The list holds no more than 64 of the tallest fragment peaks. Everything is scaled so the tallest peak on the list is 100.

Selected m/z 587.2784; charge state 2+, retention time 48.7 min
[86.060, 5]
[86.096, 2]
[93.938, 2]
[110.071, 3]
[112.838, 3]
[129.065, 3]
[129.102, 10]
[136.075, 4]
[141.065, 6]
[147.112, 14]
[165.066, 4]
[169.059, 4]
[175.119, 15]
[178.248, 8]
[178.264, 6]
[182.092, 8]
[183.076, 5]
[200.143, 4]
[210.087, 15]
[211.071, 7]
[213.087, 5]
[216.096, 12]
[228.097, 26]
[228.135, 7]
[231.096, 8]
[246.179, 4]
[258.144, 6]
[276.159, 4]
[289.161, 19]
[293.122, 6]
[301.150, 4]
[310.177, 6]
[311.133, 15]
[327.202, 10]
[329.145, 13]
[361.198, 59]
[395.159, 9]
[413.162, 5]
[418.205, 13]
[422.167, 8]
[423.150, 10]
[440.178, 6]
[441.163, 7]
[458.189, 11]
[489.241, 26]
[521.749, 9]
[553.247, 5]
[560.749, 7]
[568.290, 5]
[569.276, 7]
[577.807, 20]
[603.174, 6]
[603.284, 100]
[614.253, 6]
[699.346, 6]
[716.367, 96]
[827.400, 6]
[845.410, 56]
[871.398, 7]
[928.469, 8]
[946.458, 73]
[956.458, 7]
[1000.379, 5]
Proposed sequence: [Acetyl]-ANTEINAENR
Confidence: leaning
Matched peaks: 603.284 [y5], 716.367 [y6], 946.458 [y8], 845.410 [y7], 228.097 [b2], 489.241 [y4], 289.161 [y2], 210.087 [b2-H2O], 311.133 [b3-H2O], 175.119 [y1], 418.205 [y3], 329.145 [b3], 216.096 [internal NT], 458.189 [b4], 521.749 [y9-H2O++], 231.096 [internal TE], 441.163 [b4-NH3], 228.135 [internal IN], 211.071 [b2-NH3], 827.400 [y7-H2O], 440.178 [b4-H2O], 699.346 [y6-NH3], 213.087 [internal TE-H2O], 86.060 [a1], 301.150 [a3], 86.096 [Imm-L/I]

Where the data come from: The sample: organism: Saccharomyces cerevisiae. Digestion enzyme: trypsin. Fragmentation mode: HCD.